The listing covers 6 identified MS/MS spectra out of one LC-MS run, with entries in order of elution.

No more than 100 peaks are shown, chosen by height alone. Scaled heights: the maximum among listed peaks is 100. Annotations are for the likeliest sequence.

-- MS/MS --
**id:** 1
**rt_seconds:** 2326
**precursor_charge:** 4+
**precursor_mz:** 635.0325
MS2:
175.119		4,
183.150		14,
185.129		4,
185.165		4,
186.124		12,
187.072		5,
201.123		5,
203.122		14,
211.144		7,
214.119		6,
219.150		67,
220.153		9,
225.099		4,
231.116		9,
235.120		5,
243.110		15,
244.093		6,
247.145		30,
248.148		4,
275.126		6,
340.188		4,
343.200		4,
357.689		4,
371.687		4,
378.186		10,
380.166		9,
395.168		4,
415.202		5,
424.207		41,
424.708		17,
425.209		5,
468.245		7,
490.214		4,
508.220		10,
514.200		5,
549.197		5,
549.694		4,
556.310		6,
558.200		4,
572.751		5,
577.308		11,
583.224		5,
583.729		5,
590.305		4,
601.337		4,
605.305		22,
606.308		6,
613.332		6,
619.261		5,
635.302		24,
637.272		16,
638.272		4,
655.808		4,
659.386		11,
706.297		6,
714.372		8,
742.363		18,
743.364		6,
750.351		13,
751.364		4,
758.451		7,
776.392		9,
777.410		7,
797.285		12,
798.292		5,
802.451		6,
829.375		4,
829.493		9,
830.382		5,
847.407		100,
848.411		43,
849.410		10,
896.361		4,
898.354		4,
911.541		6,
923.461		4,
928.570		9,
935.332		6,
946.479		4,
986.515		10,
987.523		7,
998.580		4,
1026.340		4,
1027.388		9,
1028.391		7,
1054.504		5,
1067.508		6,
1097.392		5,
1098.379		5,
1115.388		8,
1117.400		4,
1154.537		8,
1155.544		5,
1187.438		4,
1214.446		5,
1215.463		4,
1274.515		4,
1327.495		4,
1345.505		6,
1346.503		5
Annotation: 847.41 [y7] | 219.15 [a2] | 848.41 [y7 M+1] | 424.21 [y7^2] | 247.15 [b2] | 605.31 [int PLEQH] | 742.36 [int PLEQHH] | 424.71 [y7^2 M+1] | 637.27 [y5] | 243.11 [y2] | 183.15 [int PL-CO] | 203.12 [int VM-CO] | 750.35 [y6] | 508.22 [int PHGTD] | 849.41 [y7 M+2] | 378.19 [b3] | 231.12 [int VM] | 380.17 [y3] | 220.15 [a2 M+1] | 211.14 [int PL] | 468.25 [int PLEQ] | 275.13 [int HH] | 606.31 [int PLEQH M+1] | 743.36 [int PLEQHH M+1] | 425.21 [y7^2 M+2] | 572.75 [b10^2] | 830.38 [y7-NH3] | 415.20 [y7-H2O^2] | 619.26 [y5-H2O] | 235.12 [int PH] | 490.21 [y4-H2O] | 248.15 [b2 M+1] | 946.48 [y8] | 395.17 [int EQH] | 225.10 [y2-H2O] | 638.27 [y5 M+1] | 340.19 [int PLE]
Leading candidate: FVMVPHGTDC(cam)EC(cam)SAVPLEQHHS [99%]
PTMs: carbamidomethylation on C10 and carbamidomethylation on C12 | Monoisotopic mass: 2536.0933 Da | Order not shown by the fragments: F1-V2, V4-C10, E11-A14, E18-Q19, H21-S22
Further peaks fit a co-eluting peptide: NVMFYGPPGTGK (2+, m/z 634.31): 214.12 [b2] | 556.31 [y6] | 613.33 [y7] | 776.39 [y8] | 923.46 [y9] | 1054.50 [y10]

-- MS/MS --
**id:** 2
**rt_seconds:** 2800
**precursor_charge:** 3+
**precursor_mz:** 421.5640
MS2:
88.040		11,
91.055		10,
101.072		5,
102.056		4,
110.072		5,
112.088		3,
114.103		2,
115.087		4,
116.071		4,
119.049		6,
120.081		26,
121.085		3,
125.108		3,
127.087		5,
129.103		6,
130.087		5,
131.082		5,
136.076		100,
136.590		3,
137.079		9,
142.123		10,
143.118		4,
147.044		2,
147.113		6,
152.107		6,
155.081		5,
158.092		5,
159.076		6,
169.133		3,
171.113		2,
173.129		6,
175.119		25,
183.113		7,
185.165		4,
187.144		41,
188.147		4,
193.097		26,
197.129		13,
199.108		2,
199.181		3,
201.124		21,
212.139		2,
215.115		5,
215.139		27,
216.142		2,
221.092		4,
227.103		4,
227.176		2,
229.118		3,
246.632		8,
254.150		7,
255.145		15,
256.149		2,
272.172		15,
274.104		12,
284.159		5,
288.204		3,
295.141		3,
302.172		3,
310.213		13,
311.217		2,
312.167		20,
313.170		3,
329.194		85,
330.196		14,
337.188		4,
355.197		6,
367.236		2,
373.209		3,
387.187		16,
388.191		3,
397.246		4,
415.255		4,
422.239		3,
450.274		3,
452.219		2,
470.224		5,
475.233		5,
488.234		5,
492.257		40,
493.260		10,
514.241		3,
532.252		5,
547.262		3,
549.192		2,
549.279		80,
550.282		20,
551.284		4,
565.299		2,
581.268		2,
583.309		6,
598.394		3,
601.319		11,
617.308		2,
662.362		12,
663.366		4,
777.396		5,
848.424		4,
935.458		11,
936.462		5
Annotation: 136.08 [imm. Y] | 329.19 [y3] | 549.28 [y5] | 187.14 [a2] | 492.26 [y4] | 215.14 [b2] | 193.10 [int GY-CO] | 175.12 [y1] | 201.12 [int IS] | 312.17 [y3-NH3] | 550.28 [y5 M+1] | 387.19 [int ISAD] | 272.17 [y2] | 255.15 [y2-NH3] | 330.20 [y3 M+1] | 310.21 [b3-H2O] | 197.13 [b2-H2O] | 274.10 [int SAD] | 662.36 [y6] | 935.46 [y9] | 88.04 [imm. D] | 601.32 [b6] | 493.26 [y4 M+1] | 137.08 [imm. Y M+1] | 246.63 [y4^2] | 183.11 [int IS-H2O] | 173.13 [int IS-CO] | 583.31 [b6-H2O] | 159.08 [int SA] | 158.09 [y1-NH3] | 777.40 [y7] | 155.08 [int GP] | 936.46 [y9 M+1] | 475.23 [y4-NH3] | 284.16 [int TIS-H2O] | 532.25 [y5-NH3] | 131.08 [int SA-CO] | 127.09 [int GP-CO] | 848.42 [y8] | 663.37 [y6 M+1] | 397.25 [b4-H2O] | 551.28 [y5 M+2] | 221.09 [int GY] | 188.15 [a2 M+1] | 143.12 [int LG-CO] | 415.26 [b4] | 313.17 [y3-NH3 M+1] | 302.17 [int TIS] | 112.09 [imm. R-NH3] | 229.12 [int DL] | 373.21 [int TISA] | 136.59 [y2^2] | 388.19 [int ISAD M+1] | 256.15 [y2-NH3 M+1] | 171.11 [int LG] | 311.22 [b3-H2O M+1] | 216.14 [b2 M+1]
Leading candidate: LTISADLGYGPR [99%]
PTMs: none | Monoisotopic mass: 1261.6667 Da | Order not shown by the fragments: L1-T2

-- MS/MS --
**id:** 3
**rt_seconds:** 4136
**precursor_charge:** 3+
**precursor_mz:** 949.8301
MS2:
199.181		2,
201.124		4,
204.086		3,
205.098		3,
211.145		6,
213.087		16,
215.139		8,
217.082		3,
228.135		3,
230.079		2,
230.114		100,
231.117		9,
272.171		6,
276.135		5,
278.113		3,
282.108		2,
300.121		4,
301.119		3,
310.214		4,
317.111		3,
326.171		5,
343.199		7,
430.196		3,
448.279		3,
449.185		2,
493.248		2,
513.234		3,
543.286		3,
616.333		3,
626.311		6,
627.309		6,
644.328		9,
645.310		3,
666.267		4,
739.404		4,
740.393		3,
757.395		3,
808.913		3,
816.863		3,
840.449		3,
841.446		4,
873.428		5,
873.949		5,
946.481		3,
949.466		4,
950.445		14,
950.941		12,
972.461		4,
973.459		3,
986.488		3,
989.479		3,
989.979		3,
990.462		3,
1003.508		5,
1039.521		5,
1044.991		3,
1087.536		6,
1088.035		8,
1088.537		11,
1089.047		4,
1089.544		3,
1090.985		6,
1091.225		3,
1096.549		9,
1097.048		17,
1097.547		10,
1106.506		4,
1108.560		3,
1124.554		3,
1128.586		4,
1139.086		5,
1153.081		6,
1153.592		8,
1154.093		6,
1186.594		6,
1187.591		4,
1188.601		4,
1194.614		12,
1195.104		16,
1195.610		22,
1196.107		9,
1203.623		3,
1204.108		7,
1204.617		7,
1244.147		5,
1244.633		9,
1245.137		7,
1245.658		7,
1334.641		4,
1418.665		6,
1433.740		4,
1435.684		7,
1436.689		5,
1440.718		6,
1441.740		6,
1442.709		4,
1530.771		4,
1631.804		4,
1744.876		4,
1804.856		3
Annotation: 230.11 [y2] | 1097.05 [b21^2 M+1] | 213.09 [y2-NH3] | 1194.61 [b23-H2O^2] | 1088.54 [b21-H2O^2 M+2] | 1097.55 [b21^2 M+2] | 1096.55 [b21^2] | 644.33 [b6] | 231.12 [y2 M+1] | 1244.63 [b24-NH3^2] | 1153.59 [b22^2 M+1] | 1088.04 [b21-H2O^2 M+1] | 215.14 [b2] | 343.20 [y3] | 1245.14 [b24-NH3^2 M+1] | 627.31 [b6-NH3] | 1087.54 [b21-H2O^2] | 626.31 [b6-H2O] | 1153.08 [b22^2] | 1154.09 [b22^2 M+2] | 211.15 [int IP] | 1003.51 [b19^2] | 326.17 [y3-NH3] | 1244.15 [b24-H2O^2] | 310.21 [int VIP] | 1089.05 [b21-H2O^2 M+3] | 201.12 [int LS] | 739.40 [b7-H2O] | 1203.62 [b23^2] | 430.20 [int LSDN] | 808.91 [y15-H2O^2] | 513.23 [b5-H2O] | 616.33 [a6] | 946.48 [b18^2] | 740.39 [b7-NH3] | 840.45 [b8-H2O] | 228.14 [int NI] | 317.11 [int SDN] | 230.08 [int DN]
Leading candidate: TLSDNILTLGNAHHGAYLNADLTVIPN [90%]
PTMs: none | Monoisotopic mass: 2846.4563 Da | Order not shown by the fragments: T1-L2, S3-I6, L7-L18, A20-D21, P26-N27

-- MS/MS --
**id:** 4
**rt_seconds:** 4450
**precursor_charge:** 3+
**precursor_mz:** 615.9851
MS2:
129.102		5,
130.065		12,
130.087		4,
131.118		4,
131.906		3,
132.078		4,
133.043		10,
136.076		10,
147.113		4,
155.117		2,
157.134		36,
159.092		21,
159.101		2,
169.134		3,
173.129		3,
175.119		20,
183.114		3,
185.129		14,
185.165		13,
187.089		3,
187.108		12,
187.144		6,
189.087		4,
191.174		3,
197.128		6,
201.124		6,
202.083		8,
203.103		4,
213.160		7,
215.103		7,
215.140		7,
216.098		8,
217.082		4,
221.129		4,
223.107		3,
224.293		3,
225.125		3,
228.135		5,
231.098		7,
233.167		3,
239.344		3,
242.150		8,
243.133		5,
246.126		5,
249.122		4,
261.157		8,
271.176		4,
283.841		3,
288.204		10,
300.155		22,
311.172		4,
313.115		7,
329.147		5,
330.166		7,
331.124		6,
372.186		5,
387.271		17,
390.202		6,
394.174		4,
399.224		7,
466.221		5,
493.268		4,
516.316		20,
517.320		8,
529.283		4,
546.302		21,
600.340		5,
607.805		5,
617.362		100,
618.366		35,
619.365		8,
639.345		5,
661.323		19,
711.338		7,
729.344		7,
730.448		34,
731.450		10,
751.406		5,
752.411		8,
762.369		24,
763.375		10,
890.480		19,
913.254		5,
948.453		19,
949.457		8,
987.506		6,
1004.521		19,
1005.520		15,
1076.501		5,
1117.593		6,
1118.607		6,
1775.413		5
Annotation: 157.13 [a2] | 730.45 [y6] | 300.16 [b3] | 175.12 [y1] | 516.32 [y4] | 890.48 [y7] | 1004.52 [y8] | 387.27 [y3] | 1005.52 [y8 M+1] | 185.13 [b2] | 133.04 [imm. C(cam)] | 288.20 [y2] | 731.45 [y6 M+1] | 517.32 [y4 M+1] | 729.34 [b7] | 399.22 [b4] | 330.17 [int SEI] | 711.34 [b7-H2O] | 313.12 [int NSE-H2O] | 331.12 [int NSE] | 600.34 [y5-NH3] | 329.15 [int DVN] | 271.18 [y2-NH3]
Leading candidate: AIDVNSEINC(cam)ITEVIR [99%]
PTMs: carbamidomethylation on C10 | Monoisotopic mass: 1844.9302 Da | Order not shown by the fragments: A1-I2, N5-E7, I11-T12

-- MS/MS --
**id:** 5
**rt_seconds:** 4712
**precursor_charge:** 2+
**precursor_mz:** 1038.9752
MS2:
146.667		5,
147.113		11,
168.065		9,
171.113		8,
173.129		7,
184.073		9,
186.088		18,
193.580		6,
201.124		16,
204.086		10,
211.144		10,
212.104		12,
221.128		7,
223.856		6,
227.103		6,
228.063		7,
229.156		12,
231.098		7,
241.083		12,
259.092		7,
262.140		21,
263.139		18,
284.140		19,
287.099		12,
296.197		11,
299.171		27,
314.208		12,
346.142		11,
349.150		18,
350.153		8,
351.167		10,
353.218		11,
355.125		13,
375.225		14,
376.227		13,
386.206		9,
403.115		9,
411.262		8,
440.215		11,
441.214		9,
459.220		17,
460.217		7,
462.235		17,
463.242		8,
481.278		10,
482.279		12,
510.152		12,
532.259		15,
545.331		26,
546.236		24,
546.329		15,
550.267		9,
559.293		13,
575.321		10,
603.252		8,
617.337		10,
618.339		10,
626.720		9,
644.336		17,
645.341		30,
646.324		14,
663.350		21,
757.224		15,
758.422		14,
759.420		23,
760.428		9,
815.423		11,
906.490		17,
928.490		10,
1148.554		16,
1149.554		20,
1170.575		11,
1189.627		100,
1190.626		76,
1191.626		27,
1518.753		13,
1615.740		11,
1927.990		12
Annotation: 1189.63 [y10] | 1190.63 [y10 M+1] | 1191.63 [y10 M+2] | 545.33 [y5] | 546.24 [int PWFD] | 759.42 [y7] | 262.14 [y2] | 906.49 [y8] | 757.22 [b7-H2O] | 375.23 [y3] | 355.13 [b3-H2O] | 241.08 [b2-H2O] | 287.10 [int NGD] | 147.11 [y1] | 760.43 [y7 M+1] | 259.09 [b2] | 231.10 [a2]
Leading candidate: EENGDDDLPWFDVGIIDK [90%]
PTMs: none | Monoisotopic mass: 2075.9324 Da | Order not shown by the fragments: N3-L8, P9-W10, D12-V13, G14-I15

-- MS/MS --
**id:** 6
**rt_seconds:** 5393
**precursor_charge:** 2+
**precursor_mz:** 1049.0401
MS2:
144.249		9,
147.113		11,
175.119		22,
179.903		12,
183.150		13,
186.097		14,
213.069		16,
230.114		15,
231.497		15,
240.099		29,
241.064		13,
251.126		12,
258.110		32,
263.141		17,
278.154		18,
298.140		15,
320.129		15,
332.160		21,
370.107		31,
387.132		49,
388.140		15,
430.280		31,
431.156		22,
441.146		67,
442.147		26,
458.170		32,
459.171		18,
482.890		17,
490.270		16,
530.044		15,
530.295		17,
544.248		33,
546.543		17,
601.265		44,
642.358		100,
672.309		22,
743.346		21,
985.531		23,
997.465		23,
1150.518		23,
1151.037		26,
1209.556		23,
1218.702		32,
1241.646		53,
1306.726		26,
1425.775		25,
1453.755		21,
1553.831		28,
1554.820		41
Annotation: 642.36 [y6] | 1241.65 [y11] | 601.27 [b5] | 544.25 [b4] | 258.11 [int DAA] | 430.28 [y4] | 1553.83 [y15] | 1425.78 [y13] | 985.53 [y9] | 175.12 [y1] | 431.16 [b3] | 672.31 [b6] | 743.35 [b7]
Leading candidate: (ac)-MEQIGAALQQTLEPDAAIR [99%]
PTMs: acetylation on the N-terminus | Monoisotopic mass: 2096.0572 Da | Order not shown by the fragments: M1-Q3, T11-E13, P14-D15, A16-I18

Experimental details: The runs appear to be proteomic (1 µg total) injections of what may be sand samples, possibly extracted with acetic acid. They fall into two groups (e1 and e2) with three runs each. Proteins were digested with trypsin. The method of fragmentation was HCD.